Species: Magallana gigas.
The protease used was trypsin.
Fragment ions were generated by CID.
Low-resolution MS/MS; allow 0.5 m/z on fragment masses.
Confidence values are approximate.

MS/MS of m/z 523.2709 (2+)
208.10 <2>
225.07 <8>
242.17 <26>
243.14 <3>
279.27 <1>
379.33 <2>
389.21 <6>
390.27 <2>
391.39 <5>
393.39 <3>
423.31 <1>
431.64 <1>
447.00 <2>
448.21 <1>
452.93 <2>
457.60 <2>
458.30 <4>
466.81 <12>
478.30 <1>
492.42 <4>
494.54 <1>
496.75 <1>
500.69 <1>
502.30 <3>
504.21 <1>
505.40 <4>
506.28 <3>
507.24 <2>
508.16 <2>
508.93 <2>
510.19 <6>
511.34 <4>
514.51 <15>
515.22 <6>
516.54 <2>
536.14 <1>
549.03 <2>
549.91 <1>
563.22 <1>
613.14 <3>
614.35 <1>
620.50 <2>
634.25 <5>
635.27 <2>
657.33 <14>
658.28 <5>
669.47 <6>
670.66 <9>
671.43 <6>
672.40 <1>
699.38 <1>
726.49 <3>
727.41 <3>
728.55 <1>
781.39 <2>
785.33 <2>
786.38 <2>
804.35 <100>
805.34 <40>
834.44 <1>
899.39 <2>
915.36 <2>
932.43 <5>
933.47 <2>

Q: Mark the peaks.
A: 225.07 = b_2-NH3; 242.17 = b_2; 389.21 = b_3; 390.27 = b_3 isotope; 466.81 = y_7^2; 510.19 = y_4; 514.51 = prec-H2O^2; 657.33 = y_5; 658.28 = y_5 isotope; 804.35 = y_6; 805.34 = y_6 isotope; 915.36 = y_7-NH3; 932.43 = y_7; 933.47 = y_7 isotope

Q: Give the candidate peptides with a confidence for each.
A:
- IQFFSFEK | 0.99

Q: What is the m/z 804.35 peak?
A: m/z 804.35 corresponds to y_6, i.e. the last 6 residues (FFSFEK), charge 1+.

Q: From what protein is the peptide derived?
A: Uncharacterized protein (A0A8W8ILR4), residues 170 to 177 (other genes whose proteins hold it: 4).